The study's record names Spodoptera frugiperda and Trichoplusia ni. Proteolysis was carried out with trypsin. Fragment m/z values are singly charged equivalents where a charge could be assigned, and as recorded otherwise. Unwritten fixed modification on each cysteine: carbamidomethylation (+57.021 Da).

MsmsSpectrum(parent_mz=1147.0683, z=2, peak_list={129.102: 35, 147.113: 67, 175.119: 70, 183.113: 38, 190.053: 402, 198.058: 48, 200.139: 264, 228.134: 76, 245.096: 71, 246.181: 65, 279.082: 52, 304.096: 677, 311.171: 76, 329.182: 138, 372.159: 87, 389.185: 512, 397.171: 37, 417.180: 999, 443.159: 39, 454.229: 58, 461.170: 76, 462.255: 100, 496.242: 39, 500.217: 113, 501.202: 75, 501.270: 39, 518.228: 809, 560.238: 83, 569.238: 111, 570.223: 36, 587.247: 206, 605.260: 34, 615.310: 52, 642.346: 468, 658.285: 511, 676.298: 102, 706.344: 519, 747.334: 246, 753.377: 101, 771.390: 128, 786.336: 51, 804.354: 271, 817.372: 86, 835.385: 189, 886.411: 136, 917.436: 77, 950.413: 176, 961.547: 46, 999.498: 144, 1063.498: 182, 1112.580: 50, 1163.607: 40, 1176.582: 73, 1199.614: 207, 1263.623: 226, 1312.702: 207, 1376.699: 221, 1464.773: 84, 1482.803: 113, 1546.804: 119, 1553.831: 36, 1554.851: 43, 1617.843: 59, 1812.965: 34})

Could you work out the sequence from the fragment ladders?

The precursor's neutral mass is 2292.122 Da, given m/z 1147.0683 and charge 2+.

From a start of water plus a proton (19.018), the y ions read from the C-terminal end:
y1 147.113: +128.095 = K
y2 246.181: +99.068 = V
y4 462.255: +216.074 = a gap that could be D + T, or E + S
y6 706.344: +244.089 = a gap that could be D + E, or M(+15.99) + P
y7 835.385: +129.041 = E
y8 950.413: +115.028 = D
y9 1063.498: +113.085 = L/I
y10 1176.582: +113.084 = L/I
y11 1263.623: +87.041 = S
y12 1376.699: +113.076 = L/I
y14 1546.804: +170.105 = a gap that could be A + V, or G + L/I
y15 1617.843: +71.039 = A
Remainder from the last y ion to MH+: 675.29 = an unresolved gap

b fragments, read from the N-terminus, starting with one proton (1.007):
b1 190.053: +189.046 = M(+15.99) with the terminal +42.01
b2 304.096: +114.043 = N
b3 417.180: +113.084 = L/I
b4 518.228: +101.048 = T
b5 605.260: +87.032 = S
b6 676.298: +71.038 = A
b7 747.334: +71.036 = A
b8 804.354: +57.020 = G
b9 917.436: +113.082 = L/I

Putting the steps together: (ac)-M(ox)NLTSAAGLLSLLDE(244.089 Da)(216.074 Da)VK. This is not a full sequence. I and L are not distinguished.

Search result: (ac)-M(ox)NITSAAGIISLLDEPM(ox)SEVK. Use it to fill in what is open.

- PM(ox): calculated 244.088, observed 244.089
- SE: calculated 216.075, observed 216.074
Whole peptide: calculated 2292.123 Da, measured 2292.122.

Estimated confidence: 0.99
Peaks accounted for: 129.102 y1-H2O+ | 147.113 y1+ | 190.053 b1+ | 200.139 NI-CO internal | 228.134 NI internal | 245.096 PM(ox) internal | 246.181 y2+ | 304.096 b2+ | 311.171 NIT-H2O internal | 329.182 NIT internal | 389.185 a3+ | 417.180 b3+ | 454.229 b4-CH4SO+ | 461.170 EPM(ox)S internal | 462.255 y4+ | 500.217 b4-H2O+ | 501.202 b4-NH3+ | 518.228 b4+ | 560.238 PM(ox)SEV internal | 587.247 b5-H2O+ | 605.260 b5+ | 642.346 y6-CH4SO+ | 658.285 b6-H2O+ | 676.298 b6+ | 706.344 y6+ | 747.334 b7+ | 771.390 y7-CH4SO+ | 804.354 b8+ | 817.372 y7-H2O+ | 835.385 y7+ | 886.411 y8-CH4SO+ | 917.436 b9+ | 950.413 y8+ | 999.498 y9-CH4SO+ | 1063.498 y9+ | 1112.580 y10-CH4SO+ | 1176.582 y10+ | 1199.614 y11-CH4SO+ | 1263.623 y11+ | 1312.702 y12-CH4SO+ | 1376.699 y12+ | 1482.803 y14-CH4SO+ | 1546.804 y14+ | 1553.831 y15-CH4SO+ | 1617.843 y15+ | 1812.965 y18-CH4SO+